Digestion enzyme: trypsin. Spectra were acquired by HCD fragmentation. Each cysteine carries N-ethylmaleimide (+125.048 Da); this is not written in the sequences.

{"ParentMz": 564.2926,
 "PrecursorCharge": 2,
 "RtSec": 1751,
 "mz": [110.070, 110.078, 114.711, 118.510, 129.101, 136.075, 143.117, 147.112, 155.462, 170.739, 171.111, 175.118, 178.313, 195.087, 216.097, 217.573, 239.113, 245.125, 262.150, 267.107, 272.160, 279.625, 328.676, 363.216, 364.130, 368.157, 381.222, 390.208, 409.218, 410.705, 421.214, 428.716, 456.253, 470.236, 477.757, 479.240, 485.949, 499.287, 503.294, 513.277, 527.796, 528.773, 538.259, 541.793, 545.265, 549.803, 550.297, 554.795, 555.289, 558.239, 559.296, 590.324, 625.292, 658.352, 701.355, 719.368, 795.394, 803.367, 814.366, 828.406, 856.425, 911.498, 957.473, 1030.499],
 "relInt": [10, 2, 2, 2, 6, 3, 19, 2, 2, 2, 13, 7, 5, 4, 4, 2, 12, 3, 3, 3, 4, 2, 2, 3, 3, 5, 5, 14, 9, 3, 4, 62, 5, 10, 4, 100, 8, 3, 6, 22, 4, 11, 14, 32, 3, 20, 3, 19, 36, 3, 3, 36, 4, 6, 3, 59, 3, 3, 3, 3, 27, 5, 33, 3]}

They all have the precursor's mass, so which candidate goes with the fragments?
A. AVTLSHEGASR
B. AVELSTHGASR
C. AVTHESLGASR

It's C: AVTHESLGASR.

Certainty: 0.99
Annotated peaks: y1 (175.12), y2 (262.15), y4 (390.21), y5 (503.29), y6 (590.32), y7 (719.37), y8 (856.43), y8^2 (428.72), y9 (957.47), y9^2 (479.24), y10^2 (528.77), b2 (171.11), b3 (272.16), b4 (409.22), b5 (538.26), b6 (625.29), b8 (795.39), y2-17 (245.13), y7-18 (701.36), y9-18^2 (470.24), a2 (143.12), a4 (381.22), p-18^2 (555.29), internal GAS (216.10), internal TH (239.11), internal HE (267.11), internal THE (368.16), imm(H) (110.07)